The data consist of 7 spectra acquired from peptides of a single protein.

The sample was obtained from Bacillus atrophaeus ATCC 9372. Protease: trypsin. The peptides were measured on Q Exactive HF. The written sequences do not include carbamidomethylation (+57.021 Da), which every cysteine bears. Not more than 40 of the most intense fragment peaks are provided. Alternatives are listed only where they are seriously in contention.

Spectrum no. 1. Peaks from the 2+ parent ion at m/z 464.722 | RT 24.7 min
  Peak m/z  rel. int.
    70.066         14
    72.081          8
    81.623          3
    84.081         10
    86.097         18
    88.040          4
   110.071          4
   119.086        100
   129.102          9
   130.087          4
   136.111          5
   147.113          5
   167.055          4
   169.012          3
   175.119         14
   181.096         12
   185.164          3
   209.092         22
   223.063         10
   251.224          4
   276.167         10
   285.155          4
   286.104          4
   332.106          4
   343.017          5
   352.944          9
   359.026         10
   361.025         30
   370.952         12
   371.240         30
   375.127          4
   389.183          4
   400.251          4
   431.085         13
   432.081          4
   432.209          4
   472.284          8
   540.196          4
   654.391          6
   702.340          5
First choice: EPDDTPVR
P(correct): 0.99
Ions assigned:
371.240	y3
209.092	b2-H2O
70.066	imm. P
175.119	y1
72.081	imm. V
472.284	y4
702.340	y6
285.155	y5-H2O²⁺
88.040	imm. D
332.106	int. DDT
540.196	b5-H2O

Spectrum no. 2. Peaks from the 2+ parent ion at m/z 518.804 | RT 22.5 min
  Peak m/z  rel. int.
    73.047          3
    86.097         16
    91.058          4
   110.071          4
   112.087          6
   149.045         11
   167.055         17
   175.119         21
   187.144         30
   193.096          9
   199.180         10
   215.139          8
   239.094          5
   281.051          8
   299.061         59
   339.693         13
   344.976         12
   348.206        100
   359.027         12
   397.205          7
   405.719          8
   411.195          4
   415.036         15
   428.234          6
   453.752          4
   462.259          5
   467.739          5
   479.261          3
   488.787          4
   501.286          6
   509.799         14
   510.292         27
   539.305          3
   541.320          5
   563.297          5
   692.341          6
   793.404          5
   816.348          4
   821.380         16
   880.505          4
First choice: LLDHINRR
P(correct): 0.99
Ions assigned:
348.206	y5²⁺
510.292	precursor-NH3²⁺
175.119	y1
86.097	imm. L/I
509.799	precursor-H2O²⁺
339.693	y5-NH3²⁺
199.180	a2
405.719	y6²⁺
397.205	y6-NH3²⁺
112.087	imm. R-NH3
428.234	y3-NH3
793.404	y6-NH3
462.259	y7²⁺
541.320	y4-NH3
453.752	y7-NH3²⁺
110.071	imm. H
479.261	b4

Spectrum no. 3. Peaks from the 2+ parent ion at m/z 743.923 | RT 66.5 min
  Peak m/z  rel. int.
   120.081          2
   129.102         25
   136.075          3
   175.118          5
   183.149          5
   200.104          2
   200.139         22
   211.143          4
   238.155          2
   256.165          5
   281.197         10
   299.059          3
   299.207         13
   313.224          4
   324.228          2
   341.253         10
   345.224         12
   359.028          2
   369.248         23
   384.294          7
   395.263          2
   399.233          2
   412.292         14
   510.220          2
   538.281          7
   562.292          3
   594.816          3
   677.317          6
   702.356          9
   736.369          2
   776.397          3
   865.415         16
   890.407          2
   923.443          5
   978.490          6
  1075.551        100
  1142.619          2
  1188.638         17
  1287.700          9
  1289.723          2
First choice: AKVLPIYGGQDIGR
P(correct): 0.99
Ions assigned:
1075.551	y10
200.139	b2
1188.638	y11
865.415	y8
412.292	b4
299.207	b3
345.224	y3
281.197	b3-H2O
341.253	int. KVL
1287.700	y12
702.356	y7
384.294	a4
538.281	y10²⁺
978.490	y9
183.149	int. LP-CO
175.118	y1
211.143	int. LP
594.816	y11²⁺
136.075	imm. Y
1142.619	b11
324.228	int. LPI
395.263	b4-NH3

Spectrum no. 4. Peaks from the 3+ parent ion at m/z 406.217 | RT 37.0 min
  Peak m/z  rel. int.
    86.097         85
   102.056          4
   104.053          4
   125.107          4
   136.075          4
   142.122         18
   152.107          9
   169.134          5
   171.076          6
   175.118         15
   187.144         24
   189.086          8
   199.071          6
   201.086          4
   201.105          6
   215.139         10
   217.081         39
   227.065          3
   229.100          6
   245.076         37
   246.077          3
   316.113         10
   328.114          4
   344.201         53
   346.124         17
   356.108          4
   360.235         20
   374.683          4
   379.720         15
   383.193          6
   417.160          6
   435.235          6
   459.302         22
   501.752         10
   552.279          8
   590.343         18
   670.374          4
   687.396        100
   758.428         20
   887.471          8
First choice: LTDEAPMVGKR
P(correct): 0.99
Ions assigned:
687.396	y6
86.097	imm. L/I
344.201	y6²⁺
217.081	int. TD
245.076	int. DE
187.144	a2
459.302	y4
758.428	y7
360.235	y3
590.343	y5
346.124	int. TDE
175.118	y1
379.720	y7²⁺
316.113	int. DEA
215.139	b2
501.752	y9²⁺
189.086	int. TD-CO
552.279	y10²⁺
887.471	y8
435.235	y8-H2O²⁺
201.105	int. PM-CO
199.071	int. TD-H2O
229.100	int. PM
417.160	int. TDEA
328.114	int. TDE-H2O
201.086	int. EA
104.053	imm. M
102.056	imm. E
670.374	y6-NH3
227.065	int. DE-H2O

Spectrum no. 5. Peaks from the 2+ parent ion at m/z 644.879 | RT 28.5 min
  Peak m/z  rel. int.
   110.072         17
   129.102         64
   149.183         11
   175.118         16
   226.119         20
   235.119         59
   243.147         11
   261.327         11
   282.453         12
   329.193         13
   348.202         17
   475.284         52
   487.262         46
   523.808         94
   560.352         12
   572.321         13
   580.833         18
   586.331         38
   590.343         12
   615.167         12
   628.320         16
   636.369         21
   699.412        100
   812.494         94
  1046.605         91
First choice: KNPHIIVGTPGR
P(correct): 0.99
Ions assigned:
699.412	y7
523.808	y10²⁺
812.494	y8
1046.605	y10
235.119	int. PH
475.284	y9²⁺
487.262	y5
586.331	y6
636.369	precursor-NH3²⁺
226.119	b2-NH3
580.833	y11²⁺
110.072	imm. H
348.202	int. PHI
175.118	y1
572.321	b5-H2O
329.193	y3
560.352	int. PHIIV
590.343	b5
243.147	b2

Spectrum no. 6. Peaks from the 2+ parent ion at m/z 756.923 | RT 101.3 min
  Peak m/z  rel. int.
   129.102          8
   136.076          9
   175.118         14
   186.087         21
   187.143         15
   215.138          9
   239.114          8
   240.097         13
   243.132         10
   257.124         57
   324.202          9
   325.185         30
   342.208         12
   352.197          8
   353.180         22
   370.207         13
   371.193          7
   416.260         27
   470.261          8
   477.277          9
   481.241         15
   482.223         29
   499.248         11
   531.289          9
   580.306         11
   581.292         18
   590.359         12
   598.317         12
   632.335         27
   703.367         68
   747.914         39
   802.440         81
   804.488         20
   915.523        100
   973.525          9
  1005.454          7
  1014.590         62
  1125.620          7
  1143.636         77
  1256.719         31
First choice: QGAIEVLVATDVAAR
P(correct): 0.99
Ions assigned:
915.523	y9
802.440	y8
1143.636	y11
703.367	y7
1014.590	y10
257.124	b3
747.914	precursor-H2O²⁺
1256.719	y12
482.223	b5-NH3
416.260	y4
632.335	y6
353.180	b4-NH3
186.087	b2
581.292	b6-NH3
481.241	b5-H2O
175.118	y1
370.207	b4
240.097	b3-NH3
598.317	b6
499.248	b5
580.306	b6-H2O
243.132	int. IE
531.289	y5
352.197	b4-H2O
239.114	b3-H2O
1125.620	y11-H2O
371.193	int. GAIE
Likely also present: TLEDRNFEMDTLTLLSSKR (3+), giving b2 215.138, y4 477.277, y5 590.359, y7 804.488, b8 1005.454

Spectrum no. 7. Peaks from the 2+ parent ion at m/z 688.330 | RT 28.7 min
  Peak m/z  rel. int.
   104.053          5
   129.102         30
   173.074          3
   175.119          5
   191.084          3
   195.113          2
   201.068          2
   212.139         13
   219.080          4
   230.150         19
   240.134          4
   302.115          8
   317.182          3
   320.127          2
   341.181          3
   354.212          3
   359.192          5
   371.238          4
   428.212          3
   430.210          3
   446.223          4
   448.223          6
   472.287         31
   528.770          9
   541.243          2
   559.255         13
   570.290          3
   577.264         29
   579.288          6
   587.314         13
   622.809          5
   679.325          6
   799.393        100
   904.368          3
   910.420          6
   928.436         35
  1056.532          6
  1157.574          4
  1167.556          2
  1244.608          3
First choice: MSTKEPDDTPVR
P(correct): 0.99
Ions assigned:
799.393	y7
928.436	y8
472.287	y4
577.264	b5
230.150	int. TK
587.314	y5
212.139	int. TK-H2O
559.255	b5-H2O
528.770	y9²⁺
302.115	b3-H2O
579.288	y10²⁺
1056.532	y9
679.325	precursor-H2O²⁺
448.223	b4
910.420	y8-H2O
622.809	y11²⁺
104.053	imm. M
359.192	int. TKE
175.119	y1
371.238	y3
446.223	int. STKE
1157.574	y10
219.080	b2
904.368	b8
570.290	y5-NH3
191.084	a2
1244.608	y11
317.182	int. STK
341.181	int. TKE-H2O
354.212	y3-NH3
430.210	b4-H2O
320.127	b3
201.068	b2-H2O

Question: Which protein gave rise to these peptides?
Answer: DEAD-box ATP-dependent RNA helicase CshA (cshA, A0ABM5M4I0).

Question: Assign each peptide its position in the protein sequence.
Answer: AKVLPIYGGQDIGR (100-113), KNPHIIVGTPGR (120-131), LLDHINRR (132-139), QGAIEVLVATDVAAR (289-303), MSTKEPDDTPVR (422-433), EPDDTPVR (426-433), LTDEAPMVGKR (434-444).

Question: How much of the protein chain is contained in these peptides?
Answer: That is 72 of 497 residues, so 14%.